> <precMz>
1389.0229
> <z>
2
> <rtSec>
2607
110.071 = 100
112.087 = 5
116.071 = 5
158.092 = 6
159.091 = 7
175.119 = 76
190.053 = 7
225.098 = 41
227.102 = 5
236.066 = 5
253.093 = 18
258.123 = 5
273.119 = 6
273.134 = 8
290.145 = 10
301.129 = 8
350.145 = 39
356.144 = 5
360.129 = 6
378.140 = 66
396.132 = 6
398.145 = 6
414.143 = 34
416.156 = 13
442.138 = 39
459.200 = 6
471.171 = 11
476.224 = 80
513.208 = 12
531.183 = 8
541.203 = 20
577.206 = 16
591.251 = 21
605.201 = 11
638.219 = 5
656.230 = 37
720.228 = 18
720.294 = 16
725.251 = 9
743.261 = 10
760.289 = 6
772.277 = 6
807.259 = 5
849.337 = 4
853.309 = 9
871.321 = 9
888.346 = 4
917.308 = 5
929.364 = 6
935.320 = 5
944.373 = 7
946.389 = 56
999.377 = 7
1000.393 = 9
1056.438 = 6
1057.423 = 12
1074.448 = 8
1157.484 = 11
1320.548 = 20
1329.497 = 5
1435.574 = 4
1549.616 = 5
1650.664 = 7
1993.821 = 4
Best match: (ac)-M(ox)DHYDSQQTNDYM(ox)QPEEDWDR
Chance of being right: 99%
Could also be: none
Monoisotopic mass: 2776.0290 Da | Mass error: +0.8 ppm | Bond coverage: 14 of 20 | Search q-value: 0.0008 | Protein: Alpha-actinin-1 (ACTN1, P12814) | Location: 1-21 | Measured neutral mass: 2776.031 Da | Order not fixed by the main ion series: D2-H3, Q8-M13
Explained peaks:
y1 175.12
y2 290.15
y3 476.22
y4 591.25
y5 720.29
y6 849.34
y7 946.39
y8 1074.45
b1 190.05
b3 442.14
b4 605.20
b5 720.23
b6 807.26
b7 935.32
y1-17 158.09
y2-17 273.12
y3-17 459.20
y7-17 929.36
y8-18 1056.44
y8-17 1057.42
y9-64 1157.48
y10-64 1320.55
y11-64 1435.57
y12-64 1549.62
y13-64 1650.66
y16-64 1993.82
b3-64 378.14
b4-64 541.20
b5-64 656.23
b6-64 743.26
b7-64 871.32
b7-18 917.31
b8-64 999.38
b11-64 1329.50
a3 414.14
a4 577.21
int. DH-28 225.10
int. PE 227.10
int. DH 253.09
int. HY-28 273.13
int. HY 301.13
int. PEE 356.14
int. DHY 416.16
int. PEED 471.17
int. DHYD 531.18
int. PEEDWD 772.28
H immonium 110.07
R-17 immonium 112.09
W immonium 159.09

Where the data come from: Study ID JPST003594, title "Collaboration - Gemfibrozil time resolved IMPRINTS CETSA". The analysed material came from Homo sapiens. Sample details: strain: PC3; fraction: 7. enzyme=trypsin. How were the spectra acquired? On Q Exactive, using HCD.